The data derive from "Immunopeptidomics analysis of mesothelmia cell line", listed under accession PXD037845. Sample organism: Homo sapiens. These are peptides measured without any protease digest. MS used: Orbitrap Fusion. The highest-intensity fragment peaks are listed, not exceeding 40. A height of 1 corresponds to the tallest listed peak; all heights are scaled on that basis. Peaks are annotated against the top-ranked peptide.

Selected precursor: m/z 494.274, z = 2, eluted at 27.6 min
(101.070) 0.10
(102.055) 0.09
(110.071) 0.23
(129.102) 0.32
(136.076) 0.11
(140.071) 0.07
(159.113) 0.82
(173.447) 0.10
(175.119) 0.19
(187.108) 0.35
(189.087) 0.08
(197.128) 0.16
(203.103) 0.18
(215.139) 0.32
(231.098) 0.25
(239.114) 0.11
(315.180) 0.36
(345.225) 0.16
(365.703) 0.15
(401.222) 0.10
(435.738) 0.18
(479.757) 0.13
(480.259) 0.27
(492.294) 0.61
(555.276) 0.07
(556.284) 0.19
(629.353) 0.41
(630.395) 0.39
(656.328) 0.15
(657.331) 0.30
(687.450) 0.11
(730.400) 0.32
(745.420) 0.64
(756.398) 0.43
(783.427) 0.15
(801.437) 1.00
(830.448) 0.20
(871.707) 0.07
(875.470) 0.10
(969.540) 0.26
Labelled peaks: 175.12 is y1; 345.23 is y3; 492.29 is y4; 629.35 is y5; 315.18 is y5(2+); 730.40 is y6; 365.70 is y6(2+); 801.44 is y7; 401.22 is y7(2+); 187.11 is b2; 783.43 is y7-18; 159.11 is a2; 239.11 is int(TH); 110.07 is imm(H)
Best hit: SVATHFVAR - 0.99
Calculated monoisotopic mass: 986.5298 Da | Intensity explained: 48% | Bonds covered: 6 of 8 | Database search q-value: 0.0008 | Protein match: GREB1-like protein (GREB1L, Q9C091) | Position in protein: 1000-1008 | Taxon: Homo sapiens